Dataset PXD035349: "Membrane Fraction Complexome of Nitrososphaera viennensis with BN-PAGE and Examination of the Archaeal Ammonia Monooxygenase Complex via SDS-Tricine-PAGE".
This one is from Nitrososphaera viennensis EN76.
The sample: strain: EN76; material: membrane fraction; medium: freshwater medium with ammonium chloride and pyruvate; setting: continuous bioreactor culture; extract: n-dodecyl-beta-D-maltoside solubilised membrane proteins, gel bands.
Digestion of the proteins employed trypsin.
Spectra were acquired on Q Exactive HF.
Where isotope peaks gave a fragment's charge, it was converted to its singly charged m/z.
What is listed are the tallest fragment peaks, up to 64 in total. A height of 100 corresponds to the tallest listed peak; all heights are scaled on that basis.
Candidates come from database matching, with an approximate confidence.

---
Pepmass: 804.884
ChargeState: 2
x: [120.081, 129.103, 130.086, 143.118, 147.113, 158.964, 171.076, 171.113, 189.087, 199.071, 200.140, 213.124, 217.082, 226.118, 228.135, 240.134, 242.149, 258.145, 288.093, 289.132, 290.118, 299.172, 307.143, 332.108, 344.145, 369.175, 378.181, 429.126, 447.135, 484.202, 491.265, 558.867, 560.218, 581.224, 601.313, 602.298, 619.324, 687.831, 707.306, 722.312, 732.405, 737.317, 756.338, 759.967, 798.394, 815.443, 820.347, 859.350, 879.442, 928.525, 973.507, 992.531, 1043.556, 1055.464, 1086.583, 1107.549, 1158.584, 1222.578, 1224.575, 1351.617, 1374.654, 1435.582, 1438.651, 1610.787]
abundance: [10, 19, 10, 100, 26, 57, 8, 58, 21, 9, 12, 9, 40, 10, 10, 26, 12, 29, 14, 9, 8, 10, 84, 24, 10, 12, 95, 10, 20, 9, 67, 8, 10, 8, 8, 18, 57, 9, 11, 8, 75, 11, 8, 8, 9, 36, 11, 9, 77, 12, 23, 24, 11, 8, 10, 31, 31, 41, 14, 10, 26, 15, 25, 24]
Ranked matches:
1. GLSEDDLM[+15.9949]IQLAC[+57.0215]K 99%
Matched intensity: 77%
Bond coverage: 12 of 13
Protein: Zinc-ribbon domain-containing protein (NVIE_018880, A0A060HRI8)
Species: Nitrososphaera viennensis
Precursor neutral mass: 1607.753 Da
Order taken from the database: G1-L2
Identified fragments: 143.118 -> a2 | 378.181 -> y3 | 307.143 -> y2 | 879.442 -> y7 | 732.405 -> y6 | 491.265 -> y4 | 171.113 -> b2 | 619.324 -> y5 | 1222.578 -> y10 | 217.082 -> int. SE | 815.443 -> y7-CH4SO | 1107.549 -> y9 | 1158.584 -> y10-CH4SO | 258.145 -> b3 | 147.113 -> y1 | 240.134 -> b3-H2O | 1374.654 -> y12-CH4SO | 1438.651 -> y12 | 992.531 -> y8 | 332.108 -> int. SED | 189.087 -> int. SE-CO | 447.135 -> int. SEDD | 129.103 -> y1-H2O | 602.298 -> y5-NH3 | 369.175 -> b4-H2O | 242.149 -> int. IQ | 928.525 -> y8-CH4SO | 1043.556 -> y9-CH4SO | 130.086 -> y1-NH3 | 1351.617 -> y11 | 344.145 -> int. DDL | 484.202 -> b5-H2O | 199.071 -> int. SE-H2O | 859.350 -> b8-H2O | 289.132 -> y2-H2O | 290.118 -> y2-NH3